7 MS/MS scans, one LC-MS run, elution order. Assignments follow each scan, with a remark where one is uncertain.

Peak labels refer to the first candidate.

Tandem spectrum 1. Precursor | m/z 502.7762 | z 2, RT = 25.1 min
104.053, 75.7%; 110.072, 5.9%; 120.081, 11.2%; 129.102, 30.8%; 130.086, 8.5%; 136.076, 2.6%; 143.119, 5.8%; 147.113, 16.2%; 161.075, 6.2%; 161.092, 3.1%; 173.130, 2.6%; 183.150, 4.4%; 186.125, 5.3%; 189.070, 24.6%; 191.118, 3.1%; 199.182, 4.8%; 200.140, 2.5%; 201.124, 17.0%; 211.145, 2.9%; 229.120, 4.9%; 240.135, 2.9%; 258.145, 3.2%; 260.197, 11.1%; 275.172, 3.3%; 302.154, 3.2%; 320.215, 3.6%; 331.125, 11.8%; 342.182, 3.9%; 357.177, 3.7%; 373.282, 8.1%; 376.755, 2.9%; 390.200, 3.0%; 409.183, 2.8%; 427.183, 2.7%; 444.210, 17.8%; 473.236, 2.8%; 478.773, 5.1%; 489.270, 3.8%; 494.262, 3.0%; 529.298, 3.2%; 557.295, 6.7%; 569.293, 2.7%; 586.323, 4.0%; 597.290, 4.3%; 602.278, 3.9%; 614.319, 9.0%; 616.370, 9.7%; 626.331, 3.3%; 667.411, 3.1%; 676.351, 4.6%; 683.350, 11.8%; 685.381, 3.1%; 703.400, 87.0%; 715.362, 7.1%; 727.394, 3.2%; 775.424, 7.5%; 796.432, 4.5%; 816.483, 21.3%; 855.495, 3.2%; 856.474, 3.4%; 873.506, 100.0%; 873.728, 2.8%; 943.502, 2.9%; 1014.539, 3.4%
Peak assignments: y1 (147.113); y2 (260.197); y3 (373.282); y5 (616.370); y6 (703.400); y7 (816.483); y8 (873.506); b2 (189.070); b3 (302.154); y1-18 (129.102); y1-17 (130.086); y8-18 (855.495); y8-17 (856.474); a2 (161.075); precursor-17^2 (494.262); IS-28 internal (173.130); IS internal (201.124); GIS-18 internal (240.135); GIS internal (258.145); SNE internal (331.125); NEL internal (357.177); ISNE internal (444.210); imm. M (104.053)
Peptide: MGISNELIK
Estimated confidence: 0.99
Other contenders: none

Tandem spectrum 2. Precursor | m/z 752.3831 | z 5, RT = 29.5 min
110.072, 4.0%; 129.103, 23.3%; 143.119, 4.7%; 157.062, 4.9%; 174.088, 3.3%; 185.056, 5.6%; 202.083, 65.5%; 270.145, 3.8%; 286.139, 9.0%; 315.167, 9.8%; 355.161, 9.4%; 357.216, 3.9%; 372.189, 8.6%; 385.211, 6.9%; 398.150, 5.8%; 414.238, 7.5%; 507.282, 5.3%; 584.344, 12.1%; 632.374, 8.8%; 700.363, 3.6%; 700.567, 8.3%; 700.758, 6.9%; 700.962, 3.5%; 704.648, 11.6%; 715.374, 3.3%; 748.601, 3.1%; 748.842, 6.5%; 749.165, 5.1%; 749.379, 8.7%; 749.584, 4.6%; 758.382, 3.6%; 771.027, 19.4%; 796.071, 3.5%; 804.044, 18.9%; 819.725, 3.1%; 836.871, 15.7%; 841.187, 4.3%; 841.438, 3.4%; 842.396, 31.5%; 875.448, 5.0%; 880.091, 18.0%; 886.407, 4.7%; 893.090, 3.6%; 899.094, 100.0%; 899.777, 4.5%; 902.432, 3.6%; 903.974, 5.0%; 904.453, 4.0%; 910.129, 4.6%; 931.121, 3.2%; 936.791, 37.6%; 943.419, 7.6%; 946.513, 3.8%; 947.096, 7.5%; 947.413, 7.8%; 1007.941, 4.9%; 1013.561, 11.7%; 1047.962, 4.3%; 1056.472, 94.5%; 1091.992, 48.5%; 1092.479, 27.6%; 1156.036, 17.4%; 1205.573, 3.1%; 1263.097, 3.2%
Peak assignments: y8 (946.513); y15^2 (903.974); y20^3 (758.382); y21^3 (796.071); y25^3 (910.129); b3 (398.150); b7 (902.432); b19^3 (700.363); b22^3 (819.725); y1-18 (129.103); b21-17^2 (1156.036); imm. H (110.072)
Peptide: MEHFLLMKDGAVLSNAGHFDNEINKNDLKELSK
Estimated confidence: 0.90
Other contenders: none

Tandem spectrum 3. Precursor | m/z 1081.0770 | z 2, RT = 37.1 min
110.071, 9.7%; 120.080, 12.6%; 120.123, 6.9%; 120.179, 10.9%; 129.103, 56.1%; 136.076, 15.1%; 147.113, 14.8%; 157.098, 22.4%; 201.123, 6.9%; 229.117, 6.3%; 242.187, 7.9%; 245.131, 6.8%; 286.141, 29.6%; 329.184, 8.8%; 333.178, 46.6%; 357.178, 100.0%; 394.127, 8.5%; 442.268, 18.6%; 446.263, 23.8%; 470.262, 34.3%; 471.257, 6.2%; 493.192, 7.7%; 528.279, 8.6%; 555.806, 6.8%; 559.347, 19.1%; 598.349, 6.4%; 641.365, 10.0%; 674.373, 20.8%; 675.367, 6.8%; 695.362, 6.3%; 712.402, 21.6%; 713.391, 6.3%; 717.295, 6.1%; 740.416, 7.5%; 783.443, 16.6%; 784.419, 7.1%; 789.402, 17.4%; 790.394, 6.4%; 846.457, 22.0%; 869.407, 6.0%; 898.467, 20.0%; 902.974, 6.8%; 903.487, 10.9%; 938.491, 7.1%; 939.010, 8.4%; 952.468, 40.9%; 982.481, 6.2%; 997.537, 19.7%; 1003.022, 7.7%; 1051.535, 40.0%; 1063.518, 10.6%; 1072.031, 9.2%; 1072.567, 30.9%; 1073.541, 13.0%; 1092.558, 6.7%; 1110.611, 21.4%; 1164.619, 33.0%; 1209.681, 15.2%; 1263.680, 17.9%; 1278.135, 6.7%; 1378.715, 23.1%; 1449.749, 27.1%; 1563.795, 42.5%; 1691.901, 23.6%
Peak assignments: y1 (147.113); y3 (333.178); y4 (446.263); y5 (559.347); y6 (674.373); y7 (789.402); y8 (952.468); y9 (1051.535); y10 (1164.619); y11 (1263.680); y12 (1378.715); y13 (1449.749); y14 (1563.795); y15 (1691.901); y15^2 (846.457); y18^2 (1003.022); b2 (157.098); b3 (286.141); b4 (357.178); b5 (470.262); b6 (598.349); b7 (712.402); b8 (783.443); b9 (898.467); b10 (997.537); b11 (1110.611); b11^2 (555.806); b12 (1209.681); a2 (129.103); a4 (329.184); a5 (442.268); precursor-17^2 (1072.567); VE-28 internal (201.123); VE internal (229.117); IK internal (242.187); YDD internal (394.127); VYDD internal (493.192); imm. Y (136.076)
Peptide: GVEAIKNADVIVYDDLIGEK
Estimated confidence: 0.99
Other contenders: none

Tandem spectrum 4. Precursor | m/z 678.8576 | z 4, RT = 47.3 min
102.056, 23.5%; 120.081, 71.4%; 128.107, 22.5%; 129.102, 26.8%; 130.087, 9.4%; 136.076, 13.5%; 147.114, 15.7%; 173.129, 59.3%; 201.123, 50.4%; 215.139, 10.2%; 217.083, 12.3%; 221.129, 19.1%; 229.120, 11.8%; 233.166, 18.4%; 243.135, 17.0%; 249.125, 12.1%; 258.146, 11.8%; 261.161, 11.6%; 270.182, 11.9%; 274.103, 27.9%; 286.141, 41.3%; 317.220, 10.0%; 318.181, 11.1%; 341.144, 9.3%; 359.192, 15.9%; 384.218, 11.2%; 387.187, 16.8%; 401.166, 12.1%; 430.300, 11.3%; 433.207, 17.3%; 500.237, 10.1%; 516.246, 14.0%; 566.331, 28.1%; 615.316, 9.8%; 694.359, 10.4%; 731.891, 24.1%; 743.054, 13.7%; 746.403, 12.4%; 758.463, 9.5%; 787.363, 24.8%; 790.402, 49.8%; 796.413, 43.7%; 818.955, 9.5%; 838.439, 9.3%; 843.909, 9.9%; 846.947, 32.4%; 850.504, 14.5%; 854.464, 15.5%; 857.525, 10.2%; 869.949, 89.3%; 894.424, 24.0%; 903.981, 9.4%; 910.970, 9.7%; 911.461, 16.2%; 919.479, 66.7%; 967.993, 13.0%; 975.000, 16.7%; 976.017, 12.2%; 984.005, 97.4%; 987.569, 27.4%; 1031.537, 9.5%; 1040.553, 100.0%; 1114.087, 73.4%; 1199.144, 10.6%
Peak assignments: y1 (147.114); y3 (317.220); y4 (430.300); y7 (850.504); y8 (987.569); y12^2 (731.891); y13^2 (796.413); y14^2 (869.949); y15^2 (919.479); y16^2 (984.005); y17^2 (1040.553); y18^2 (1114.087); y18^3 (743.054); y20^2 (1199.144); b2 (201.123); b7 (746.403); y1-18 (129.102); y1-17 (130.087); y15-17^2 (910.970); y16-18^2 (975.000); y17-18^2 (1031.537); b6-18 (615.316); a2 (173.129); LE-28 internal (215.139); TD internal (217.083); EV internal (229.120); LF-28 internal (233.166); LE internal (243.135); EK internal (258.146); LF internal (261.161); TDG internal (274.103); DGL internal (286.141); GLF internal (318.181); TDGL internal (387.187); DGLF internal (433.207); imm. E (102.056); imm. F (120.081); imm. Y (136.076)
Peptide: VTDGLFLEVFEEMSKHYEKLGIK
Estimated confidence: 0.99
Other contenders: none

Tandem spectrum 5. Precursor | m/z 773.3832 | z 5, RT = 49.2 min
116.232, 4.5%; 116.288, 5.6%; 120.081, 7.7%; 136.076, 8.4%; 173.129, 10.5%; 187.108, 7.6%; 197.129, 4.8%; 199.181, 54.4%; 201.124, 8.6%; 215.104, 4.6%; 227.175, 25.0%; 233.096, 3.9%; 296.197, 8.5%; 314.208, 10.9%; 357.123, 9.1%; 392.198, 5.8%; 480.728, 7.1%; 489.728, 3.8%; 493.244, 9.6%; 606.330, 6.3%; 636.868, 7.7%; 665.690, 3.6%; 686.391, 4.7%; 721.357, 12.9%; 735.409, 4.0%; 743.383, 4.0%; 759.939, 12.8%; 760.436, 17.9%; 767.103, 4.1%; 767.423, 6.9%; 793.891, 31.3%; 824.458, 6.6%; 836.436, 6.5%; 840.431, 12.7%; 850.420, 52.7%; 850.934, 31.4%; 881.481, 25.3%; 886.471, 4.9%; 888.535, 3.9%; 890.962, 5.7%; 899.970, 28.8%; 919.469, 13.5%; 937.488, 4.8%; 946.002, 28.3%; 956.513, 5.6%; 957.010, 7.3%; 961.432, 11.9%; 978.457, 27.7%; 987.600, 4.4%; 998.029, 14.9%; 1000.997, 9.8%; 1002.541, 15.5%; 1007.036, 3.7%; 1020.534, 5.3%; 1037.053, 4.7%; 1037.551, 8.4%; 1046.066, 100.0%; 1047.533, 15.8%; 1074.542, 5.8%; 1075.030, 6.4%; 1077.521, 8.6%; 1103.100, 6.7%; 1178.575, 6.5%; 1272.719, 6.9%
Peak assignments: y6 (735.409); y14^2 (840.431); y15^2 (890.962); y16^2 (919.469); y17^2 (1000.997); y18^2 (1074.542); b3-18 (357.123); a2 (233.096); imm. F (120.081); imm. Y (136.076)
Peptide: EMNMDALADVLGKDVLFYGTPSFRNDDLDFAVKR
Estimated confidence: 0.60
Other contenders: none
Likely co-fragmented peptide: DVYSGLDKHLIETDLVLTVQEDITNMK, 4+, precursor 773.15. Ions: b2 (215.104); y3 (392.198); y4 (493.244); y5 (606.330); y6 (721.357); y8 (978.457); y10 (1178.575)

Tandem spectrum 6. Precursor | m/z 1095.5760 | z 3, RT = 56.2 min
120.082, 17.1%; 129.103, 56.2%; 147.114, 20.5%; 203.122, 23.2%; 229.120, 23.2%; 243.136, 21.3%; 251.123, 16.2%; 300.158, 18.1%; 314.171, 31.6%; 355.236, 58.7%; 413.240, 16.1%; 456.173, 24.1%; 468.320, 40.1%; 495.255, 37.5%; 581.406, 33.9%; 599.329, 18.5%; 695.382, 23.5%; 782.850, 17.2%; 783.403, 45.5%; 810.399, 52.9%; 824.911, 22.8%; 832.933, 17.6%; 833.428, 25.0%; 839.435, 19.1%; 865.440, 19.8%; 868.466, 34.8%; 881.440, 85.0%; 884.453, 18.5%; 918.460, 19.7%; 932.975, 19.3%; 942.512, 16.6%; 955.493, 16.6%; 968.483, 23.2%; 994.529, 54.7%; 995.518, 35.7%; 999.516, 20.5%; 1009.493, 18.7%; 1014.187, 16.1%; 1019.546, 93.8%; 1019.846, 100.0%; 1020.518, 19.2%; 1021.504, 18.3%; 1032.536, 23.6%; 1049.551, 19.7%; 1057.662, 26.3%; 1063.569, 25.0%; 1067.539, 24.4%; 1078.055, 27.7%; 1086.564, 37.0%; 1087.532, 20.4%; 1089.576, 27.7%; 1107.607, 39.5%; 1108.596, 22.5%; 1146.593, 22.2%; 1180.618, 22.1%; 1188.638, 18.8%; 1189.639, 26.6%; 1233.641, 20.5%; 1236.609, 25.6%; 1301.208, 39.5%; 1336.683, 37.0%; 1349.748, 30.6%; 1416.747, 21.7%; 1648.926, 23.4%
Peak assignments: y1 (147.114); y4 (495.255); y6 (695.382); y7 (810.399); y8 (881.440); y9 (994.529); y10 (1107.607); y12 (1349.748); b3 (355.236); b4 (468.320); b5 (581.406); b11 (1180.618); y1-18 (129.103); b10-17 (1049.551); precursor-18^3 (1089.576); EVA internal (300.158); EAI internal (314.171); LLAD internal (413.240)
Peptide: LLQILGNQDANQQEVAEAIELLADSINYAK
Estimated confidence: 0.90
Other contenders: none

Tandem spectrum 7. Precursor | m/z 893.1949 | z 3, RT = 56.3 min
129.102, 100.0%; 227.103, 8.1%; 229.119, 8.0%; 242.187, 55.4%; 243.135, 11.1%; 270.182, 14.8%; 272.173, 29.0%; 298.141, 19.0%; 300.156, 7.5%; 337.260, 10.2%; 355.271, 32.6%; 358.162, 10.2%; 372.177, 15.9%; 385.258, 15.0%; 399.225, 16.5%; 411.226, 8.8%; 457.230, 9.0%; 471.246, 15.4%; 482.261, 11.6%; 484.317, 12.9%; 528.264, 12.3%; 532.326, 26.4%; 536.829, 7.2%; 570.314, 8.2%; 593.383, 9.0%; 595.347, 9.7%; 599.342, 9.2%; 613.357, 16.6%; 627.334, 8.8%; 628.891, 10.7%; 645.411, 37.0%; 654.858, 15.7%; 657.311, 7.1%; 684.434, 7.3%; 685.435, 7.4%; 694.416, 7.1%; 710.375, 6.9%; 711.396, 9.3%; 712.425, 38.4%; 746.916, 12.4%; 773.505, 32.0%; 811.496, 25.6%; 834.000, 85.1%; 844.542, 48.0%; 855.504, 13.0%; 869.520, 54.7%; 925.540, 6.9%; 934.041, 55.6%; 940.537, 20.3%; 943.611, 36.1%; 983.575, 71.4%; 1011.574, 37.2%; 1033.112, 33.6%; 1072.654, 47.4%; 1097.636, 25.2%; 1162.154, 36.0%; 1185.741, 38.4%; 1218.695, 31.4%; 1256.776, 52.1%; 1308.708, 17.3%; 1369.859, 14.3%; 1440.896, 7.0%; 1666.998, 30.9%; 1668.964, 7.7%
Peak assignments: y2 (272.173); y3 (385.258); y4 (532.326); y5 (645.411); y6 (773.505); y7 (844.542); y8 (943.611); y9 (1072.654); y9^2 (536.829); y10 (1185.741); y11 (1256.776); y11^2 (628.891); y12 (1369.859); y12^2 (685.435); y13 (1440.896); y15 (1666.998); y15^2 (834.000); y16^2 (869.520); y17^2 (934.041); y18^2 (983.575); y19^2 (1033.112); y20^2 (1097.636); y21^2 (1162.154); y22^2 (1218.695); b2 (242.187); b3 (355.271); b4 (484.317); b5 (613.357); b6 (712.425); b7 (811.496); b8 (940.537); b9 (1011.574); b12 (1308.708); b12^2 (654.858); b13^2 (711.396); b14^2 (746.916); b3-18 (337.260); b5-18 (595.347); b6-18 (694.416); a6 (684.434); PE internal (227.103); EV internal (229.119); IE internal (243.135); EAP internal (298.141); VEA internal (300.156); EEV internal (358.162); IEE internal (372.177); VVEA internal (399.225); PEAI internal (411.226); EEVV internal (457.230); IEEV internal (471.246); PEAIA internal (482.261)
Peptide: LKIEEVVEAPEAIALEVAKLFIPR
Estimated confidence: 0.99
Other contenders: none

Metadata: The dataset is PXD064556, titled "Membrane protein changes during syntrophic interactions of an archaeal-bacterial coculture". The study's record names Nitratidesulfovibrio vulgaris str. Hildenborough and Methanococcus maripaludis S2. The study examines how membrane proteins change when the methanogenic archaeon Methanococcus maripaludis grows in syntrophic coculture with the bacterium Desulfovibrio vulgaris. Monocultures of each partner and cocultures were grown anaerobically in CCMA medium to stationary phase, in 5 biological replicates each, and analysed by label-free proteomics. Sample details: treatment: monoculture; material: whole cells; medium: CCMA medium, anaerobic, 37 °C; time: stationary phase. Digestion: trypsin. Instrument: Orbitrap Exploris 480, HCD.